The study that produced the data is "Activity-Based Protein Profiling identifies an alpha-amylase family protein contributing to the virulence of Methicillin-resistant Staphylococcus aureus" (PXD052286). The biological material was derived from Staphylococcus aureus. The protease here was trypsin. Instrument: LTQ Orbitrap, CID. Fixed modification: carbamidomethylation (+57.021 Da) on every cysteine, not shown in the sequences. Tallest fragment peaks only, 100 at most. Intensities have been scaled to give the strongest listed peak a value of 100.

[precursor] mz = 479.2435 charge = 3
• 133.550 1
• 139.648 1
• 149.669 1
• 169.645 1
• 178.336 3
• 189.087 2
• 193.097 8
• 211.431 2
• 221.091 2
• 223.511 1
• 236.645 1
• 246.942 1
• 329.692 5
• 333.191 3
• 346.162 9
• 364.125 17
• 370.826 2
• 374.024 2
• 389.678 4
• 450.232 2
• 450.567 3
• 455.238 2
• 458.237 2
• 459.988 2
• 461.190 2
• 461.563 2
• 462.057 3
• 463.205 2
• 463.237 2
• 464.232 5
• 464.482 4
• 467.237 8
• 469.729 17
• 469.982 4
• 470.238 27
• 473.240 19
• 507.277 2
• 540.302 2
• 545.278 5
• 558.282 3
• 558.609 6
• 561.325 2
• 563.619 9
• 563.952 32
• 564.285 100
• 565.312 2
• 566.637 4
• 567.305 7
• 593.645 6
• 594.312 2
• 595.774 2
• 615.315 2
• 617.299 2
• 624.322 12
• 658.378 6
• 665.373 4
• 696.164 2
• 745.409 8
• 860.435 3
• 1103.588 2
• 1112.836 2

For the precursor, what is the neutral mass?
By the relation M = (m/z − 1.00728) × 3, M is 1434.709 Da.

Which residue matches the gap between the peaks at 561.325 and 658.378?
A difference of 97.053 is observed; it matches proline (P), residue mass 97.053.

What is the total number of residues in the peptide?
Peptide length = 13 residues.

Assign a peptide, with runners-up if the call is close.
{"STHHIDSPSEVVK": "secure"}

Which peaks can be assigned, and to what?
parent-H2O+++ 473.240
y11++ 624.322
b6++ 346.162
y7+ 745.409
y6+ 658.378
y6++ 329.692
b7++ 389.678
y12+++ iso1 450.567
b5-H2O+ 558.282
y8+ 860.435
b11++ 595.774
b4+ 463.205
y12+++ 450.232
y5+ 561.325
y11-H2O++ 615.315
b2+ 189.087